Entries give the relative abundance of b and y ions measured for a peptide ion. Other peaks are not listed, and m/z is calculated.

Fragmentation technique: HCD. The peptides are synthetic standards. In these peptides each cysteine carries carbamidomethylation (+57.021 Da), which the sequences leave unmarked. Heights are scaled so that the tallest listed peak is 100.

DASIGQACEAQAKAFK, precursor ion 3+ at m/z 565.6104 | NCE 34
147.113 59 y1
183.113 4 y3++
187.071 100 b2
274.103 64 b3
294.181 30 y2
365.218 30 y3
382.227 5 y7++
387.187 2 b4
446.748 2 y8++
493.313 15 y4
526.763 19 y9++
562.282 30 y10++
564.350 19 y5
626.311 6 y11++
654.822 59 y12++
692.409 11 y6
711.364 11 y13++
754.880 9 y14++
763.446 22 y7
892.489 17 y8
1052.519 19 y9
1123.556 18 y10

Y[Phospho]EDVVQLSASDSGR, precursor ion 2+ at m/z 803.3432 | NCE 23
175.119 4 y1
319.172 12 y3
373.080 39 b2
434.199 5 y4
488.106 39 b3
521.231 20 y5
587.175 53 b4
592.269 30 y6
679.301 92 y7
686.243 44 b5
792.385 56 y8
814.302 14 b6
920.443 100 y9
927.386 22 b7
1014.418 5 b8
1019.512 64 y10
1118.580 5 y11
1233.607 6 y12

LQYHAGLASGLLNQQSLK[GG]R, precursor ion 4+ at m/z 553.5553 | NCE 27
175.119 19 y1
242.150 19 b2
307.158 3 b5++
335.669 4 b6++
373.219 3 y5++
392.211 8 b7++
405.213 2 b3
417.257 24 y2
427.730 8 b8++
437.249 8 y6++
453.256 4 y11+++
471.246 7 b9++
494.270 17 y7++
499.756 19 b10++
530.341 27 y3
550.812 18 y8++
556.298 23 b11++
607.354 7 y9++
612.840 10 b12++
613.309 16 b5
617.373 100 y4
635.865 18 y10++
657.357 10 y17+++
669.862 6 b13++
670.331 20 b6
679.381 22 y11++
700.043 5 y18+++
714.900 7 y12++
733.891 3 b14++
745.432 48 y5
783.415 25 b7
854.452 18 b8
873.490 20 y6
987.533 19 y7
998.505 34 b10
1111.589 20 b11

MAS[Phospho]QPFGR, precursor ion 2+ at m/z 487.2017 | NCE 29
175.119 4 y1
203.085 15 b2
232.140 7 y2
238.634 11 y4++
370.083 4 b3
379.209 6 y3
476.262 100 y4
604.320 9 y5
771.319 9 y6
842.356 2 y7